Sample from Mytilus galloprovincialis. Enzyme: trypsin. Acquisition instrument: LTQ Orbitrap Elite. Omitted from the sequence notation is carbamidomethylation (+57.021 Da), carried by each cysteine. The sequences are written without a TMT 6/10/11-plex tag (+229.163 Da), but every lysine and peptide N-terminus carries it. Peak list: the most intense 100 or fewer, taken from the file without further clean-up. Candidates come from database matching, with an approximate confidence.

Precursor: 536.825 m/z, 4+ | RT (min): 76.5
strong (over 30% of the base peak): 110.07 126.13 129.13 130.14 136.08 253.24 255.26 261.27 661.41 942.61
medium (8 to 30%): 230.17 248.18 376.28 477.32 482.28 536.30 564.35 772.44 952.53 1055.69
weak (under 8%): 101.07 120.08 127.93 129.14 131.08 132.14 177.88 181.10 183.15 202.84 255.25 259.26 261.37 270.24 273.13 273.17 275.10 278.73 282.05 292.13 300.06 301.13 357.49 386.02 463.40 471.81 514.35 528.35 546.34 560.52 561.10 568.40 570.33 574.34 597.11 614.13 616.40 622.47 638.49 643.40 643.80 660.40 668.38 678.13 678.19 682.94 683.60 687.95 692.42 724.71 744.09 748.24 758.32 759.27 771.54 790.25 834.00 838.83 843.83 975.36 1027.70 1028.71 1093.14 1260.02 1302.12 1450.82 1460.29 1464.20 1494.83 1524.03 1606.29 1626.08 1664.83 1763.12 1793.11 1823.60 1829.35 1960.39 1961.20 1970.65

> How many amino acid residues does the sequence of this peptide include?
13 residues in total.

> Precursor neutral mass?
2143.271 Da, the result of (m/z minus 1.00728) times 4.

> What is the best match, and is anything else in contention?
{"KAIGNIHYQPSTK": "99%"}

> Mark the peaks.
mz,ion
110.07,immonium H
661.41,y4
130.14,reporter
126.13,reporter
136.08,immonium Y
129.13,reporter
942.61,b5
230.17,cleaved tag
564.35,y3
1055.69,b6
477.32,y2
376.28,y1
772.44,y5-17
952.53,y6
528.35,b6^2
471.81,b5^2
1027.70,a6
771.54,b3
101.07,immonium Q
301.13,int(HY)
546.34,y3-18
273.13,int(HY-28)
643.40,y4-18
129.14,reporter
292.13,int(YQ)

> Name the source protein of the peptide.
Amine oxidase domain-containing protein (MGAL_10B084711, A0A8B6G0H6), residues 412 to 424.

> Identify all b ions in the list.
b3, b5 and b6.